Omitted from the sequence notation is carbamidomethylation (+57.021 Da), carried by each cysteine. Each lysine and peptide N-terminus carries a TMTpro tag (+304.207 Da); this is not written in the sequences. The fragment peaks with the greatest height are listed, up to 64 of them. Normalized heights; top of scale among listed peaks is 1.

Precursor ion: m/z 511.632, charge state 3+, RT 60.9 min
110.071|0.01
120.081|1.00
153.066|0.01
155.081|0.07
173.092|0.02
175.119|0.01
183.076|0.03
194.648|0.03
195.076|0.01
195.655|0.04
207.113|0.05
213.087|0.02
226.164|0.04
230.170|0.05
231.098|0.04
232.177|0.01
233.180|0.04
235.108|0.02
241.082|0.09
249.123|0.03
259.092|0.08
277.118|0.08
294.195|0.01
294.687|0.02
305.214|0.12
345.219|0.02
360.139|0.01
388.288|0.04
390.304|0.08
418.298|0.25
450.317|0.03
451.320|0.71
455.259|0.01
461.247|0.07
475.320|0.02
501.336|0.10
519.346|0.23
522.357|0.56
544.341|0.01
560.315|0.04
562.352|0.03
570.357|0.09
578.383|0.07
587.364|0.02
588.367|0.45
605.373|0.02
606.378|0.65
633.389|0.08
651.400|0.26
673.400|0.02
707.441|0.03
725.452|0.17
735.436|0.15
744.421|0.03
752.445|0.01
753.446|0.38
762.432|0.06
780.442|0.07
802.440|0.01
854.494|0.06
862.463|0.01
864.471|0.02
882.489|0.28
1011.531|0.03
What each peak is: 451.320 = y1, 226.164 = y1 2+, 522.357 = y2, 651.400 = y3, 780.442 = y4, 418.298 = b1, 519.346 = b2, 606.378 = b3, 753.446 = b4, 882.489 = b5, 1011.531 = b6, 633.389 = y3-H2O, 762.432 = y4-H2O, 501.336 = b2-H2O, 588.367 = b3-H2O, 735.436 = b4-H2O, 864.471 = b5-H2O, 390.304 = a1, 578.383 = a3, 725.452 = a4, 854.494 = a5, 207.113 = int SF-CO, 231.098 = int EE-CO, 235.108 = int SF, 241.082 = int EE-H2O, 249.123 = int FE-CO, 259.092 = int EE, 277.118 = int FE, 120.081 = imm. F, 305.214 = intact tag
Rank 1: ITSFEEAK
How sure: 0.99
Other possibilities: n/a
PTMs: only the fixed ones; Intensity explained: 87%; Measured neutral mass: 1531.874 Da; Order taken from the database: none

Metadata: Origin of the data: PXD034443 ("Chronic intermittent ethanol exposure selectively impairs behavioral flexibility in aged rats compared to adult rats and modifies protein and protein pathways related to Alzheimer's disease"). The sample was prepared from Rattus norvegicus. Experimental condition: material: hippocampus; time: aged (70 weeks old at start); tmt mix: ethanol gavage and water gavage rats; fraction: 4. Proteins were subjected to digestion with trypsin. Instrument | Q Exactive HF.